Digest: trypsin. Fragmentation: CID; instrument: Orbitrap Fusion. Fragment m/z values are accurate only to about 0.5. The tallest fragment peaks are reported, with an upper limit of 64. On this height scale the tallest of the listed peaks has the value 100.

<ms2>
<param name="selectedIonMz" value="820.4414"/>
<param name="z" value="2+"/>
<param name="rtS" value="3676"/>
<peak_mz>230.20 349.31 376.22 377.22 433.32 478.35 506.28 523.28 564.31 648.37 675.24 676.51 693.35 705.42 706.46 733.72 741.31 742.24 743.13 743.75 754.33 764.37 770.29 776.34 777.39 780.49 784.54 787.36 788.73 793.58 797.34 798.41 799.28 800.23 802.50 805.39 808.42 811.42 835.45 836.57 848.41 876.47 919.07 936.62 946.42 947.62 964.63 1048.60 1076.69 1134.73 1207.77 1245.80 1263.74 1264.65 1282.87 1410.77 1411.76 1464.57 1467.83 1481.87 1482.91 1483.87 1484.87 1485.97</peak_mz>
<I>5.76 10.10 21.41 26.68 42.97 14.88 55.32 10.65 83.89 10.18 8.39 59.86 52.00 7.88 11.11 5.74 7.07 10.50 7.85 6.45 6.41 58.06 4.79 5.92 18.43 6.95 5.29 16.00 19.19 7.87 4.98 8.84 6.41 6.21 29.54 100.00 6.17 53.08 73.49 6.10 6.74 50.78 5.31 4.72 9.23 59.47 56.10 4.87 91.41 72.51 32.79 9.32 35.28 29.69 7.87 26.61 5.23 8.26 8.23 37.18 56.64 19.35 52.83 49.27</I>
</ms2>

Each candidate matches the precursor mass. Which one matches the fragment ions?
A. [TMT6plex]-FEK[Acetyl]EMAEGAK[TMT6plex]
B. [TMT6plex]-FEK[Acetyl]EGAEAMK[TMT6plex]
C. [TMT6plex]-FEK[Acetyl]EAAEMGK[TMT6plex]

The answer is C. Matched b and y ions stand at 11 for A, 10 for B and 17 for C.

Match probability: 0.99
Identified fragments:
376.22  y_1
433.32  y_2
564.31  y_3
693.35  y_4
764.37  y_5
835.45  y_6
964.63  y_7
1134.73  y_8
1263.74  y_9
377.22  b_1
506.28  b_2
676.51  b_3
805.39  b_4
876.47  b_5
947.62  b_6
1076.69  b_7
1207.77  b_8
675.24  y_4-H2O
946.42  y_7-H2O
787.36  b_4-H2O
349.31  a_1
478.35  a_2
648.37  a_3
777.39  a_4
848.41  a_5
1048.60  a_7
811.42  precursor-H2O^2
836.57  y_6 13C